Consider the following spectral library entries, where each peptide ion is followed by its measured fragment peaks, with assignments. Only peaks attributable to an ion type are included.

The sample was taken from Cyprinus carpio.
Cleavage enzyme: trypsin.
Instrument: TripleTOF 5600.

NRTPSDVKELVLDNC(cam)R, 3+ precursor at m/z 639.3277
1) 318.126 | 8.8 (y2-NH3)
2) 449.190 | 32.9 (y3)
3) 564.221 | 11.7 (y4)
4) 570.800 | 7.4 (b10(2+))
5) 620.337 | 11.9 (b11(2+))
6) 671.310 | 100.0 (b6)
7) 677.307 | 47.8 (y5)
8) 770.377 | 37.1 (b7)
9) 776.371 | 36.1 (y6)
10) 889.461 | 49.0 (y7)
11) 898.471 | 13.4 (b8)
12) 1000.471 | 5.9 (y8-H2O)
13) 1018.500 | 39.2 (y8)
14) 1027.505 | 11.4 (b9)
15) 1146.598 | 3.1 (y9)
Est. probability: 0.99